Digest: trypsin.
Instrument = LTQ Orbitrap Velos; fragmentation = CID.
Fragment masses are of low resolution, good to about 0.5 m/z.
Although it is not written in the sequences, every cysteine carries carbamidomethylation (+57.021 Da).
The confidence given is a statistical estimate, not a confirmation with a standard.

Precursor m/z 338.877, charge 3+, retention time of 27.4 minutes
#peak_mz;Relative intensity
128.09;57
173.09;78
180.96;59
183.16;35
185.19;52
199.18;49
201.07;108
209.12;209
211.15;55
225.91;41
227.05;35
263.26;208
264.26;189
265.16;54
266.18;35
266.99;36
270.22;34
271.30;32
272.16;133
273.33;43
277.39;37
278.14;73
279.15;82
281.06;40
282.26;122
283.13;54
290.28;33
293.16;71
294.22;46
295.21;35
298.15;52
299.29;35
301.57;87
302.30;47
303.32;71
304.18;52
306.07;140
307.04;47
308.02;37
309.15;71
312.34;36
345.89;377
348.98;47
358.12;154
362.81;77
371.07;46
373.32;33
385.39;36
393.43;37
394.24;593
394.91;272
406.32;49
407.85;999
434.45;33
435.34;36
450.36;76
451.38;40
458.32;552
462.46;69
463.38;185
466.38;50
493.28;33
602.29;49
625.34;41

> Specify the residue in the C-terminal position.
Arginine (R)

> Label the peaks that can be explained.
180.96: y1, 309.15: y2, 602.29: y5, 301.57: y5(2+), 358.12: y6(2+), 407.85: y7(2+), 458.32: y8(2+), 306.07: y8(3+), 201.07: b2, 272.16: a3 or y7(3+)

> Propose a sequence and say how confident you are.
VTVLGHVQR(+6), very strong

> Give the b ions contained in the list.
b2.

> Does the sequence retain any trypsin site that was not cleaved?
None.